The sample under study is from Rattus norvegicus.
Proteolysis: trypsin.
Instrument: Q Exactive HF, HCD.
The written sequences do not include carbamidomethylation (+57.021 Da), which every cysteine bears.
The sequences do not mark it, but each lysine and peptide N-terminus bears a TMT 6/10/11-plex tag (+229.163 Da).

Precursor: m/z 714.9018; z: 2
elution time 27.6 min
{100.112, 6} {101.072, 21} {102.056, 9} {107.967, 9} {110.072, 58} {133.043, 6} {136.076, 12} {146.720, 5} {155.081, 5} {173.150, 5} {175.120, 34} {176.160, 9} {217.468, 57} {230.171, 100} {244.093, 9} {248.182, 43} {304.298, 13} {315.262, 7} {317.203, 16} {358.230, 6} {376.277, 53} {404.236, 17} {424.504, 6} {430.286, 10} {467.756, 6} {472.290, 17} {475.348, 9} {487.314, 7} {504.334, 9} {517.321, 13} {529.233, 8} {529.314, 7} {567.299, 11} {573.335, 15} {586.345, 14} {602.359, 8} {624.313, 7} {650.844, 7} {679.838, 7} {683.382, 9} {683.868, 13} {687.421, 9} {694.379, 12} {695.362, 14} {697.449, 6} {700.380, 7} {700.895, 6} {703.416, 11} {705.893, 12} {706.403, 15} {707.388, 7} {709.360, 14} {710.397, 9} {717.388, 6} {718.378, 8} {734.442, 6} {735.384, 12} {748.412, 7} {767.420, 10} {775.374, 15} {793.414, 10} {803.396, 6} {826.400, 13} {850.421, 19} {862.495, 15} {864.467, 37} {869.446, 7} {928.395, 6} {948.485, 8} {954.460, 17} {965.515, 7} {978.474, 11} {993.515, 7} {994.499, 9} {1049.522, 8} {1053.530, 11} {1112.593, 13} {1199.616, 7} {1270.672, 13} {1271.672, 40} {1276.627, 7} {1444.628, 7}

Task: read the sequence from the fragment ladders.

Converting the precursor at m/z 714.9018 (2+) to neutral mass gives 1427.789 Da.

y-ion ladder, read starting at the C-terminus, from H2O plus a proton (19.018):
y1 376.277: +357.259 = K(+229.16)
y2 475.348: +99.071 = V
y4 734.442: +259.094 = perhaps C(+57.02) + V, or M + Q (order unknown)
y 862.495: +128.053 = perhaps Q, or A + G (order unknown)
y 1112.593: +250.098 = perhaps S + Y (order unknown)
The last y ion falls 316.20 short of MH+, which corresponds to S with the terminal +229.16

b ladder as read from the N-terminus, with a proton (1.007) as the base:
b1 317.203: +316.196 = S with the terminal +229.16
b2 404.236: +87.033 = S
b3 567.299: +163.063 = Y
b4 624.313: +57.014 = G
b5 695.362: +71.049 = A
b6 826.400: +131.038 = M
b7 954.460: +128.060 = Q
b8 1053.530: +99.070 = V
From the final b ion to the whole peptide (MH+ minus water): 357.26 = K(+229.16)

So the match is SSYGAMQVK, and its mass works out to 1427.785 Da.

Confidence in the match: almost certain, 99%
Marked peaks: 230.171 tag ion | 376.277 y1 | 101.072 Imm-Q | 954.460 b7 | 404.236 b2 | 317.203 b1 | 862.495 y6 | 695.362 b5 | 826.400 b6 | 1112.593 y8 | 705.893 precursor-H2O(2+) | 136.076 Imm-Y | 1053.530 b8 | 567.299 b3 | 475.348 y2 | 624.313 b4 | 734.442 y4